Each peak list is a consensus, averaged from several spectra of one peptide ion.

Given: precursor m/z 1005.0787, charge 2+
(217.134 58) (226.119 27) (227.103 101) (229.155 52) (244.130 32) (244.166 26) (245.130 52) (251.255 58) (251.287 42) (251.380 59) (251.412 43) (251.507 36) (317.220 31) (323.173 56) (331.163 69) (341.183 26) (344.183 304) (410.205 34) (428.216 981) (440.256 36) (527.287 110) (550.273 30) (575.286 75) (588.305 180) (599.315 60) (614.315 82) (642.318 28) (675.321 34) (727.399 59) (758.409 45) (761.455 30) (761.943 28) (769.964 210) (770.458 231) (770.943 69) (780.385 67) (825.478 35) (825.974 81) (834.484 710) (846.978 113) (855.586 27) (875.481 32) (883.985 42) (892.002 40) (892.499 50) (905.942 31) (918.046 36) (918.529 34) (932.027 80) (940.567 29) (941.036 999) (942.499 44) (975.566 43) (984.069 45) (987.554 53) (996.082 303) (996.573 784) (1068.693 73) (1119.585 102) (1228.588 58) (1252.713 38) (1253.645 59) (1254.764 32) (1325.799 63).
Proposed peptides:
* LLDEGRAGENVGVLLRGIK (prob. 99%)
Molecular formula: C87H153N27O27
Calculated monoisotopic mass: 2008.1429 Da
Matched intensity: 39%
Cleavages seen: 10 of 18
Interpreted peaks: 317.22 (y3) | 761.46 (y15-NH3 2+) | 769.96 (y15 2+) | 770.46 (y15 2+ isotope) | 825.48 (y16-H2O 2+) | 825.97 (y16-NH3 2+) | 834.48 (y16 2+) | 846.98 (b16 2+) | 855.59 (y8) | 875.48 (b17 2+) | 892.00 (y17 2+) | 892.50 (y17 2+ isotope) | 932.03 (b18 2+) | 996.08 (precursor-H2O 2+) | 996.57 (precursor-NH3 2+) | 1068.69 (y10) | 1254.76 (y12) | 1325.80 (y13)

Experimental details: Sample species: Escherichia coli. Tandem mass spectra were obtained by HCD.